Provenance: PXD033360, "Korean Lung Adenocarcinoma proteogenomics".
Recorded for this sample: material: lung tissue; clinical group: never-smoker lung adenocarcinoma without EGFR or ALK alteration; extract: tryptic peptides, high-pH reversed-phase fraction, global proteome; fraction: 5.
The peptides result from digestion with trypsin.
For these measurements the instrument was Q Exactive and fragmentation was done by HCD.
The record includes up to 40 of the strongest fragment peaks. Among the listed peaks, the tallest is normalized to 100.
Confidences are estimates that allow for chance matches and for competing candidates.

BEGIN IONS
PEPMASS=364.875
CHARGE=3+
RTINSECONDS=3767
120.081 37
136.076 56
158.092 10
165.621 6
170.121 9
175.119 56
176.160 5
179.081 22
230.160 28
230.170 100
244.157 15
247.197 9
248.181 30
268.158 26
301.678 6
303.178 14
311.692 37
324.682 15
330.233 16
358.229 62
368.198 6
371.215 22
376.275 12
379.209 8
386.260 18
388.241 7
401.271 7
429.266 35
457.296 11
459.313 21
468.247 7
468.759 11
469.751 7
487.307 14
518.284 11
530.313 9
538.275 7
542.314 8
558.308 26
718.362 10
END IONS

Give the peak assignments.
* 120.081 = Imm-F
* 158.092 = y1-NH3
* 175.119 = y1
* 230.170 = tag ion
* 268.158 = y4++
* 330.233 = a1
* 358.229 = b1
* 368.198 = y6++
* 371.215 = y3-NH3
* 388.241 = y3
* 401.271 = a2
* 429.266 = b2
* 518.284 = y4-NH3
* 530.313 = a3
* 558.308 = b3
* 718.362 = y6-NH3

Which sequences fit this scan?
[TMT6plex]-QAEFGRR
Match confidence: 99%

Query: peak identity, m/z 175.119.
The peak at m/z 175.119 is assigned to y1, which represents the last residue (R), charge 1+.

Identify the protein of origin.
S-adenosylhomocysteine hydrolase-like protein 1 (AHCYL1, O43865), residues 112 to 118; number of other genes with the same peptide: 1.

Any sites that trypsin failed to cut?
Cleavage did not occur after R6; the total is 1.